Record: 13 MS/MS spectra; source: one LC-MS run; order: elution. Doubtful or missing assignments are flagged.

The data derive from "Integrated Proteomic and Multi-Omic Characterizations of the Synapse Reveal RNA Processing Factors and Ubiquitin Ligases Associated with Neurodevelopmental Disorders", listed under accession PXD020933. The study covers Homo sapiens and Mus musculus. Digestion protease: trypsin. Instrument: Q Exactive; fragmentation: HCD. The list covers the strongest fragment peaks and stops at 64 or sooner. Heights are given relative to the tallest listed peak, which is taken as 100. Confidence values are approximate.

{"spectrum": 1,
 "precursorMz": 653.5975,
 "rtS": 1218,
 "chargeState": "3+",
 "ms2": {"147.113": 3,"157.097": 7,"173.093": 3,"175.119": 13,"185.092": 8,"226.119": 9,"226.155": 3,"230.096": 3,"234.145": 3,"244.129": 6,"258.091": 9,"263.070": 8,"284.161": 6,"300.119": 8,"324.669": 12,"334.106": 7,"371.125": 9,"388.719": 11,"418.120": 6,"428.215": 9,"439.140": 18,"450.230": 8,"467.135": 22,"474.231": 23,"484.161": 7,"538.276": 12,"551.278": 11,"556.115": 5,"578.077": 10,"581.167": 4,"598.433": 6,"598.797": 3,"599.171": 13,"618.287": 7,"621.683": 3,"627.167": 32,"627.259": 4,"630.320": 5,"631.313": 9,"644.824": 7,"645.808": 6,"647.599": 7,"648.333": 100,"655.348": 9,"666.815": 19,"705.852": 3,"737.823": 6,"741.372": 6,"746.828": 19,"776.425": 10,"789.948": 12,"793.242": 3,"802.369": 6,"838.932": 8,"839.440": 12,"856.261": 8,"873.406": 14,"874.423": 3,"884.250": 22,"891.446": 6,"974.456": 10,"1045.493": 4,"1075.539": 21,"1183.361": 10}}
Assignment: C[+39.9949]EGHC[+57.0215]PC[+57.0215]PSDKPTSTSR 70%; something unlisted 30%
Annotated peaks:
648.33 → y6
627.17 → b5
884.25 → b7
467.14 → b4
1075.54 → y10
746.83 → y13^2
666.82 → y12^2
439.14 → a4
599.17 → a5
175.12 → y1
324.67 → y6^2
538.28 → y10^2
551.28 → y5
388.72 → y7^2
776.43 → y7
1183.36 → b10
258.09 → C[+57.0215]P internal
631.31 → y6-NH3
428.22 → PSDK internal
450.23 → y4
185.09 → PS internal
300.12 → PSD internal
157.10 → PS-CO internal
618.29 → y11^2
484.16 → EGHC[+57.0215] internal
647.60 → precursor-H2O^3
418.12 → C[+57.0215]PC[+57.0215] internal
737.82 → y13-H2O^2
891.45 → y8
244.13 → DK internal
630.32 → y6-H2O
230.10 → C[+57.0215]P-CO internal
874.42 → y8-NH3
226.16 → KP internal

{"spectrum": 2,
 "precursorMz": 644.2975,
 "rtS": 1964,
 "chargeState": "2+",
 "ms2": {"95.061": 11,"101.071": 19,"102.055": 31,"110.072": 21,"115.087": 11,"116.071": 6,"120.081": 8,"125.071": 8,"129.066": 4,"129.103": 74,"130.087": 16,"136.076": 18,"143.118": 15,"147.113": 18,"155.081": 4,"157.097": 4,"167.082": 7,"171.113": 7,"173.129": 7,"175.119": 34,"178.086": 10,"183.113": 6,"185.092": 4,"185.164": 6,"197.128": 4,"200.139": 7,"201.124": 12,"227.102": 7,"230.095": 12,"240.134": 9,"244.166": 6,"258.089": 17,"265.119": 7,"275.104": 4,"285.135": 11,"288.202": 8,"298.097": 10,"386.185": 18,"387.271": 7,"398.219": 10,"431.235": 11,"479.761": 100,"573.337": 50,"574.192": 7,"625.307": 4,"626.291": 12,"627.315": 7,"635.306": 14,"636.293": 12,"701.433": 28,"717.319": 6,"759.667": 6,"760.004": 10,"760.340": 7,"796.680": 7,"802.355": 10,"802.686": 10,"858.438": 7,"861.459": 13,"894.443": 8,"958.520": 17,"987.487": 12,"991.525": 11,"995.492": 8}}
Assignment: C[+39.9949]GEPC[+57.0215]KGEVLR 70%; something unlisted 30%
Annotated peaks:
479.76 → y8^2
573.34 → y5
175.12 → y1
102.06 → Imm-E
701.43 → y6
386.19 → PC[+57.0215]K internal
958.52 → y8
861.46 → y7
431.24 → y7^2
288.20 → y2
387.27 → y3

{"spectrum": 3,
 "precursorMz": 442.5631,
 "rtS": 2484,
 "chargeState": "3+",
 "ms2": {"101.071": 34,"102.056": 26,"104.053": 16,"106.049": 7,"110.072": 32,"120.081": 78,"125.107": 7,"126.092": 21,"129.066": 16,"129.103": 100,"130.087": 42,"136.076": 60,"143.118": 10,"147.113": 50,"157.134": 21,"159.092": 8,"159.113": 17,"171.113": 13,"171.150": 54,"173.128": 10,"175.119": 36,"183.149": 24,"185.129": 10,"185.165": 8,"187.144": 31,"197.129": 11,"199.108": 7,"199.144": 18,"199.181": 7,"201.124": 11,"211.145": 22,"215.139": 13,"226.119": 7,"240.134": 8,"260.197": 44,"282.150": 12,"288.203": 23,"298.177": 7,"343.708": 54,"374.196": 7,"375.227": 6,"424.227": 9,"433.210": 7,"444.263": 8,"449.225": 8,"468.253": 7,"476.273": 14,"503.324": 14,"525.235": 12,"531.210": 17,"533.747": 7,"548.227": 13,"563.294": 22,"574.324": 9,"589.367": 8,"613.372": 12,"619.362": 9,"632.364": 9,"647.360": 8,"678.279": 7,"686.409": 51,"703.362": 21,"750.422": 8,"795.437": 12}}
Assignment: [+42.0106]-KFDDFQKDLK 90%
Monoisotopic mass: 1324.6663 Da
Precursor mass error: +0.9 ppm
Share of listed intensity explained: 35%
Cleavages seen: 6 of 9
Annotated peaks:
129.10 → y1-H2O
120.08 → Imm-F
147.11 → y1
260.20 → y2
130.09 → y1-NH3
101.07 → Imm-Q
531.21 → b4-NH3
503.32 → y4
171.11 → b1
613.37 → y5-H2O
525.24 → b8-NH3^2
143.12 → a1
533.75 → b8^2
433.21 → b3
678.28 → b5-NH3
375.23 → y3

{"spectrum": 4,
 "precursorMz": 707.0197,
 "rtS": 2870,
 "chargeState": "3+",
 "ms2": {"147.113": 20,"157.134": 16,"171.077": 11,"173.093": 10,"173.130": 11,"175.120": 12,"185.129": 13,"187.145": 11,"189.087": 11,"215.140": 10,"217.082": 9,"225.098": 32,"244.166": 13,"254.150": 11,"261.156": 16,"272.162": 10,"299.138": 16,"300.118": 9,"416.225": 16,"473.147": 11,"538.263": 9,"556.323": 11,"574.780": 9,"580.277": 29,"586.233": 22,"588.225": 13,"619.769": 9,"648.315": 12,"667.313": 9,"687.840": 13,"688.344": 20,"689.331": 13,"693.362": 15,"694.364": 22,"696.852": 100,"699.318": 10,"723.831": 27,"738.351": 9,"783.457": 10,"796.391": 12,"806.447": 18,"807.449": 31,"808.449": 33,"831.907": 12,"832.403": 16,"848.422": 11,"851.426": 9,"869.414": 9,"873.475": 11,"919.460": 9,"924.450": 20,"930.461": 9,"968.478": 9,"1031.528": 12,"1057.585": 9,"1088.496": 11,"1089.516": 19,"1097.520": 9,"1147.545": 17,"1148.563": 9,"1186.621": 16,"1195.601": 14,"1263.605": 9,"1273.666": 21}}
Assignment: ASLGQASIQN[+0.9840]GKDSLTMPGSR 90%
Monoisotopic mass: 2118.0375 Da
Precursor mass error: -0.1 ppm
Share of listed intensity explained: 17%
Cleavages seen: 9 of 20
Annotated peaks:
924.45 → y18^2
832.40 → y16^2 M+1
416.23 → y4
244.17 → a3
175.12 → y1
796.39 → y15^2
831.91 → y16^2
648.32 → y6
254.15 → b3-H2O
848.42 → y8
272.16 → b3
1263.61 → y12
574.78 → y11^2
1148.56 → y11

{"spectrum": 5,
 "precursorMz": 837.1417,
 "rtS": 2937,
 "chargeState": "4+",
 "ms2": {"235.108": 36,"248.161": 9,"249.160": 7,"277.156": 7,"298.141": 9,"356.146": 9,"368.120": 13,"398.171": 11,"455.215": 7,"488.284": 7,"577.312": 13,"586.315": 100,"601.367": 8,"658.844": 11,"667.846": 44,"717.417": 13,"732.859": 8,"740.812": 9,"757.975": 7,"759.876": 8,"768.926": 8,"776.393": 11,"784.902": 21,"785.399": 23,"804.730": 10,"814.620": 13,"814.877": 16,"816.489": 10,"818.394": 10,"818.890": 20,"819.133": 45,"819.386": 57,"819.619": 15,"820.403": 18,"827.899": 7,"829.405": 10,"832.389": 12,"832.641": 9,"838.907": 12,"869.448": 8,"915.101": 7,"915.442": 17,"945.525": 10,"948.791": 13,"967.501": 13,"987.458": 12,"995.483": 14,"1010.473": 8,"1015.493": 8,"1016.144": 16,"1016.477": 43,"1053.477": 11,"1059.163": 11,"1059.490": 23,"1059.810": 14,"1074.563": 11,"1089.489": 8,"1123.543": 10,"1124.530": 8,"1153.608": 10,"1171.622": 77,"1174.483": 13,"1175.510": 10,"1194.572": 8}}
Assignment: APESDTGDEDQDQERDTVFLKDNHLAIER via the M+2 peak 80%; something unlisted 20%
Annotated peaks:
1016.48 → y26^3 M+1
1059.49 → y27^3 M+1
915.44 → y23^3 M+1
1016.14 → y26^3
948.79 → y24^3
967.50 → y8
832.39 → precursor-NH3^4
776.39 → y19^3
1059.16 → y27^3
832.64 → precursor-NH3^4 M+1
298.14 → b3
601.37 → y5
915.10 → y23^3
488.28 → y4

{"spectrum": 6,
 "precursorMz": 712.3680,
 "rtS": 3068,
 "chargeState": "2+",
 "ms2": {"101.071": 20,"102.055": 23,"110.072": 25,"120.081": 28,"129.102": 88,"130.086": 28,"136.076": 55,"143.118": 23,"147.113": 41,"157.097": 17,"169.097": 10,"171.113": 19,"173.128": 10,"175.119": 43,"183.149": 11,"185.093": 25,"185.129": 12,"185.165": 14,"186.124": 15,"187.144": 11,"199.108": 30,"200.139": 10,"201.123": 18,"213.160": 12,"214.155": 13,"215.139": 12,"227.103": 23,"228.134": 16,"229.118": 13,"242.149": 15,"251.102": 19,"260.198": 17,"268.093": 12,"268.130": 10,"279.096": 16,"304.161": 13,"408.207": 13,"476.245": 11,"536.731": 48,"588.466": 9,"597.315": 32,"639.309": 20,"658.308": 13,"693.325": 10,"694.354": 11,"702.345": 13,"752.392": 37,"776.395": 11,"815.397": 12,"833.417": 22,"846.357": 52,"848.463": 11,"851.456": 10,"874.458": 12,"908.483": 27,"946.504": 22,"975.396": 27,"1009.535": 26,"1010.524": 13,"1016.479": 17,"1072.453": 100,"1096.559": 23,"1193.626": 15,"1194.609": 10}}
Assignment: IDPSTGVLYTAER via the M+2 peak 99%
Monoisotopic mass: 1420.7198 Da
Share of listed intensity explained: 26%
Cleavages seen: 10 of 12
Annotated peaks:
136.08 → Imm-Y
175.12 → y1
752.39 → y6
597.32 → y11^2
908.48 → y8
1009.54 → y9
1096.56 → y10
102.06 → Imm-E
639.31 → y5
201.12 → a2
1193.63 → y11
304.16 → y2
229.12 → b2
476.25 → y4
851.46 → y7

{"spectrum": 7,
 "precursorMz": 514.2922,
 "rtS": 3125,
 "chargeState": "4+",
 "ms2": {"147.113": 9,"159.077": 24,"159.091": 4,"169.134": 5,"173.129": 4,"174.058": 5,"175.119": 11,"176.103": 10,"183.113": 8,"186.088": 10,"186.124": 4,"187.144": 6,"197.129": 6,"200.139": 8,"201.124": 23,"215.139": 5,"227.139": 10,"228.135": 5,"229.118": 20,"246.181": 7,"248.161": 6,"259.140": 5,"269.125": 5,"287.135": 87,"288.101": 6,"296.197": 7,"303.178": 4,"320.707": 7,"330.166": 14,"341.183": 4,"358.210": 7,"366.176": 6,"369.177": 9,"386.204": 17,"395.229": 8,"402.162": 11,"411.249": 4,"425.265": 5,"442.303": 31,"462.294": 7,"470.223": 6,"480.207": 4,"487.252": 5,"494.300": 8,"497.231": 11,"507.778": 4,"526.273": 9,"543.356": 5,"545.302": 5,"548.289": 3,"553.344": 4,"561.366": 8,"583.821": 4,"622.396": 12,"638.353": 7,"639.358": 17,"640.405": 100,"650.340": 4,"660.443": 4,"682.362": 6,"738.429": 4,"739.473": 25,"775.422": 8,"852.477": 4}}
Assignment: unknown

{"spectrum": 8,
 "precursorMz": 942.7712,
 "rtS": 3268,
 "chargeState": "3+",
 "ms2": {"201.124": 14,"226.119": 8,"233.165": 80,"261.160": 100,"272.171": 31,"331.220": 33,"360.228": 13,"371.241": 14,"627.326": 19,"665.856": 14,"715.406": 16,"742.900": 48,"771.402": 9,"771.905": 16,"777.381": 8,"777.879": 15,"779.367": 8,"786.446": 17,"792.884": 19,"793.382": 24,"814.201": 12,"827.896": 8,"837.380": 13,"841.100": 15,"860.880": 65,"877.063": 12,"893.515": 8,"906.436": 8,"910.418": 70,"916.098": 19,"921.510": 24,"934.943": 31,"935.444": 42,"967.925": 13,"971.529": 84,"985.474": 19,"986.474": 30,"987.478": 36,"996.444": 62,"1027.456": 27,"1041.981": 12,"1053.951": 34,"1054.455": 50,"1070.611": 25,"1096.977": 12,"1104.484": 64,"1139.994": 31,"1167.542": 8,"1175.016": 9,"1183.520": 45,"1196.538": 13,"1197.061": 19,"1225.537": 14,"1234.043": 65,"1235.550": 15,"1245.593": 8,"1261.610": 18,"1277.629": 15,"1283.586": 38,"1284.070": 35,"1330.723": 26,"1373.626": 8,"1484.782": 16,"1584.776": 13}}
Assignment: FLVTSATN[+0.9840]GDVPC[+57.0215]SDTTGIQEDADRR 90%
Monoisotopic mass: 2825.2774 Da
Precursor mass error: +5.1 ppm
Share of listed intensity explained: 49%
Cleavages seen: 12 of 25
Annotated peaks:
261.16 → b2
233.17 → a2
910.42 → y16^2
860.88 → y15^2
1234.04 → y23^2
1104.48 → y20^2
996.44 → y18^2
1054.46 → y19^2 M+1
1183.52 → y22^2
1283.59 → y24^2
1053.95 → y19^2
331.22 → y2
1139.99 → y21^2
985.47 → y8-NH3
1261.61 → y11
1225.54 → y23-NH3^2
201.12 → VT internal
360.23 → b3
967.93 → y17^2
1175.02 → y22-NH3^2

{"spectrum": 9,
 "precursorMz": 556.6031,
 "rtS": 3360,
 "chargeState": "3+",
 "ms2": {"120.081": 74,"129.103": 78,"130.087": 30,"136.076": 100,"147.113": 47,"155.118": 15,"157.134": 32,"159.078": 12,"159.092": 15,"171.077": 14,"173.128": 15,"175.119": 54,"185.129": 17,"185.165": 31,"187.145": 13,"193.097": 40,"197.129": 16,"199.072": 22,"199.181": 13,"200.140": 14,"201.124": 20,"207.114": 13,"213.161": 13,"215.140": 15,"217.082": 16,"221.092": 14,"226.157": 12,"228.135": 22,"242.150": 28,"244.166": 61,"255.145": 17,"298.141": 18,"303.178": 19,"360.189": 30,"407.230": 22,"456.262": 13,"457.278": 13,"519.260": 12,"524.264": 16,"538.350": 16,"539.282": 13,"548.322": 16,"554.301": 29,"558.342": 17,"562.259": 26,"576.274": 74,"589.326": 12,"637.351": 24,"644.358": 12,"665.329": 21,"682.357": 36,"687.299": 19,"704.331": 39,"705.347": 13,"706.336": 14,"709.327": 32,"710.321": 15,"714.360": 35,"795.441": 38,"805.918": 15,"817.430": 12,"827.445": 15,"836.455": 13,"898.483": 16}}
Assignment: GYEC[+57.0215]ILNIQGSEQR via the M+1 peak 99%
Monoisotopic mass: 1665.7781 Da
Share of listed intensity explained: 23%
Cleavages seen: 6 of 13
Annotated peaks:
136.08 → Imm-Y
576.27 → y5
175.12 → y1
193.10 → a2
704.33 → y6
303.18 → y2
687.30 → y6-NH3
221.09 → b2
519.26 → y4

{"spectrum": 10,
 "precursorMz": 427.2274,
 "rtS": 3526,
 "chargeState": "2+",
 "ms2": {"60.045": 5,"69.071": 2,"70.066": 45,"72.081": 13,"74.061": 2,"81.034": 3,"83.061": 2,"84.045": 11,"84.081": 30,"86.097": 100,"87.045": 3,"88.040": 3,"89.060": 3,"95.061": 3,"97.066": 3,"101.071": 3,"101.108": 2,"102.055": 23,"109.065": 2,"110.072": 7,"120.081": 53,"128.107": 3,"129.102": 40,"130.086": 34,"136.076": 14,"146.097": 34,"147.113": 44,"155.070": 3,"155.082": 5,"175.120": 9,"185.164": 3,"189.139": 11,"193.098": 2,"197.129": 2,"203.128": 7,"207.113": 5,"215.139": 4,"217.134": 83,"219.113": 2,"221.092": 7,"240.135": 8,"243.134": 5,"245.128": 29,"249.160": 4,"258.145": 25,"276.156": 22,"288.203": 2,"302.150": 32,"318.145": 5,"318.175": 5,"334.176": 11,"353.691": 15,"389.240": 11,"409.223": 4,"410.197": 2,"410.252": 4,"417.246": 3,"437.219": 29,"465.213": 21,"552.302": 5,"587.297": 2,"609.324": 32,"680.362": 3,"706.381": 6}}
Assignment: [+26.0157]-FAGYIEK 85%; something unlisted 15%
Monoisotopic mass: 852.4382 Da
Precursor mass error: +2.4 ppm
Share of listed intensity explained: 78%
Cleavages seen: 6 of 6
Annotated peaks:
86.10 → Imm-L/I
217.13 → a2
120.08 → Imm-F
147.11 → y1
129.10 → y1-H2O
130.09 → y1-NH3
146.10 → a1
302.15 → b3
609.32 → y5
84.08 → Imm-K-NH3
437.22 → a4
245.13 → b2
258.15 → y2-H2O
102.06 → Imm-E
276.16 → y2
465.21 → b4
136.08 → Imm-Y
84.05 → Imm-E-H2O
389.24 → y3
334.18 → GYI internal
221.09 → GY internal
552.30 → y4
243.13 → IE internal
215.14 → IE-CO internal
680.36 → y6
193.10 → GY-CO internal
101.11 → Imm-K

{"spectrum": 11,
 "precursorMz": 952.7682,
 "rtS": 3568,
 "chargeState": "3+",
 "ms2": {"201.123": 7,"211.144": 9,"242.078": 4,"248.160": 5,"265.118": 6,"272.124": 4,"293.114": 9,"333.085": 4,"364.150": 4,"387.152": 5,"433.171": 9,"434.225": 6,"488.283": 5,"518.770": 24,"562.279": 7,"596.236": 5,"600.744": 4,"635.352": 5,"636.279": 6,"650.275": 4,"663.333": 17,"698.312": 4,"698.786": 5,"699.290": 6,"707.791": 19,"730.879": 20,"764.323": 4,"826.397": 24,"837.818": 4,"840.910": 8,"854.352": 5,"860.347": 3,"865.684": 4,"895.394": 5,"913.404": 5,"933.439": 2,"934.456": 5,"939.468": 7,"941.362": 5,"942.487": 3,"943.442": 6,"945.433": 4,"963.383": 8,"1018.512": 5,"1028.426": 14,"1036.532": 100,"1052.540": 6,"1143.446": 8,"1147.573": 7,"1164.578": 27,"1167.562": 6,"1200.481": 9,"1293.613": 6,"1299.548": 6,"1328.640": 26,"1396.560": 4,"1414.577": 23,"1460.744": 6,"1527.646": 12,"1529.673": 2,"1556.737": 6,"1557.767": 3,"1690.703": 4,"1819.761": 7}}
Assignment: GSDTLSHSQDN[+0.9840]GVDIYEPLYTQGETK via the M+1 peak 90%
Monoisotopic mass: 2854.2781 Da
Share of listed intensity explained: 71%
Cleavages seen: 16 of 25
Annotated peaks:
1036.53 → y9
1328.64 → y11
518.77 → y9^2
826.40 → y7
1414.58 → b14
707.79 → b14^2
663.33 → y6
1028.43 → b10
1527.65 → b15
211.14 → PL internal
293.11 → YE internal
1200.48 → b12
1143.45 → b11
1147.57 → y10-H2O
562.28 → y5
939.47 → y8
1819.76 → b17
201.12 → LS internal
265.12 → YT internal
1299.55 → b13
1556.74 → y13
434.23 → y4
699.29 → b14-H2O^2 M+1
248.16 → y2
698.79 → b14-H2O^2
895.39 → b9-H2O
913.40 → b9
387.15 → DN[+0.9840]GV internal
1018.51 → y9-H2O
600.74 → b12^2
698.31 → b7
1690.70 → b16
650.28 → b13^2
1396.56 → b14-H2O
242.08 → b3-H2O
764.32 → b15^2
272.12 → N[+0.9840]GV internal

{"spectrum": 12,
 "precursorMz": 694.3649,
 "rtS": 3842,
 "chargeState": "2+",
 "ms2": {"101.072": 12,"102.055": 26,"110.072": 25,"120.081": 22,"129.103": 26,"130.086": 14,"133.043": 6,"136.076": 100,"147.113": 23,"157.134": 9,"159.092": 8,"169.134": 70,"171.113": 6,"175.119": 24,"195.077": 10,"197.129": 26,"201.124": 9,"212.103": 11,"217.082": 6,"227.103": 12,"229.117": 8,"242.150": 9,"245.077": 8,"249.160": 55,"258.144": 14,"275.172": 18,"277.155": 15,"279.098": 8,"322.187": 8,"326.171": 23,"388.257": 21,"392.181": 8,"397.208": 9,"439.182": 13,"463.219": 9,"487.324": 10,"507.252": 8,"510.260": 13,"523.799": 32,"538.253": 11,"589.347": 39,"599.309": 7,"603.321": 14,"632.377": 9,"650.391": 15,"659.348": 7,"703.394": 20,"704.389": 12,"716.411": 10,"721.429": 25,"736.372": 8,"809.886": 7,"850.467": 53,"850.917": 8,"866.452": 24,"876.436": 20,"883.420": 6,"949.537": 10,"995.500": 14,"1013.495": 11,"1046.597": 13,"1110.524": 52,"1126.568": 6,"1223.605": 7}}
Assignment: E[-18.0106]TEPVEAYVIQK 55%; ET[-18.0106]EPVEAYVIQK 35%; something unlisted 10%
Same sequence; the site is what is uncertain.
Annotated peaks (first sequence):
136.08 → Imm-Y
850.47 → y7
523.80 → y9^2
102.06 → Imm-E
129.10 → y1-H2O
721.43 → y6
147.11 → y1
326.17 → EPV internal
388.26 → y3
275.17 → y2
650.39 → y5
130.09 → y1-NH3
258.14 → y2-NH3
1046.60 → y9
439.18 → b4
510.26 → a5
101.07 → Imm-Q
538.25 → b5
949.54 → y8
195.08 → b2-H2O
487.32 → y4
397.21 → PVEA internal
463.22 → VEAY internal
1223.61 → b11-H2O

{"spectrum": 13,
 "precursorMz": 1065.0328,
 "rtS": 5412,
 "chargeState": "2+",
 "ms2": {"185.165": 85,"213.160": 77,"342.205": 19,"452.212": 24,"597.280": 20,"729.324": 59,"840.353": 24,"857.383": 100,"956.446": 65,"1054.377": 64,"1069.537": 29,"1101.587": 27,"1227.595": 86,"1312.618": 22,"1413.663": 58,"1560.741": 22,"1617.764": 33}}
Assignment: VLLDAGFTNELVQNYW[+31.9898]SK 90%
Monoisotopic mass: 2128.0477 Da
Precursor mass error: +1.6 ppm
Share of listed intensity explained: 76%
Cleavages seen: 10 of 17
Annotated peaks:
857.38 → y6
185.17 → a2
213.16 → b2
956.45 → y7
729.32 → y5
1413.66 → y11
1617.76 → y13
1069.54 → y8
452.21 → y3
840.35 → y6-NH3
1560.74 → y12
1312.62 → y10
342.21 → LLD internal